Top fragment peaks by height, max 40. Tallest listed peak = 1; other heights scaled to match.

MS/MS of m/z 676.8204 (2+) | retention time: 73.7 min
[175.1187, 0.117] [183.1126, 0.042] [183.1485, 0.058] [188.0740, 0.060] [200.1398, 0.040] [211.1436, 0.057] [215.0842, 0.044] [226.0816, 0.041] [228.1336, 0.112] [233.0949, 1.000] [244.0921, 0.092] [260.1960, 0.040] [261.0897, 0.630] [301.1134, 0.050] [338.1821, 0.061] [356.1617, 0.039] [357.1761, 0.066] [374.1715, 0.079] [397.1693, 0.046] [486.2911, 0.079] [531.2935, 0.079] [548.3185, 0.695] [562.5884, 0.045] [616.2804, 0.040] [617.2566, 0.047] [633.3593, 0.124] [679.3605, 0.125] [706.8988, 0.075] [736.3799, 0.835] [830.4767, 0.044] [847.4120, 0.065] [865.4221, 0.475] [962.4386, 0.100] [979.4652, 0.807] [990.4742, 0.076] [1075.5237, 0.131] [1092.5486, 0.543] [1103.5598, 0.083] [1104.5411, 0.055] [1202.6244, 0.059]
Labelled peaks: y1 = 175.1187, y2 = 338.1821, y4 = 548.3185, y5 = 679.3605, y6 = 736.3799, y7 = 865.4221, y8 = 979.4652, y9 = 1092.5486, b5 = 616.2804, y4-17 = 531.2935, y7-18 = 847.4120, y8-17 = 962.4386, y9-17 = 1075.5237, int. PI-28 = 183.1485, int. LN-28 = 200.1398, int. PI = 211.1436, int. NE-18 = 226.0816, int. LN = 228.1336, int. NE = 244.0921, int. NEG = 301.1134, int. LNE = 357.1761
Match: C[Carbamidomethyl]VLNEGMPIYR as its M+1 isotope, good, 90%
Modified residues: carbamidomethylation on C1 | Monoisotopic mass: 1350.6424 Da | Intensity explained: 63% | Cleavages seen: 8 of 10 | From protein: DnaJ homolog subfamily A member 1 (DNAJA1, P31689) | Species: Homo sapiens | Order not shown by the fragments: C1-V2, P8-I9

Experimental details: The biological source of the sample is Homo sapiens. Sample details: strain: NB4; material: cells; medium: RPMI-1640; method: label-free nanoLC-MS/MS, Q Exactive, Top10 HCD. The digestion used trypsin. The method of fragmentation was HCD.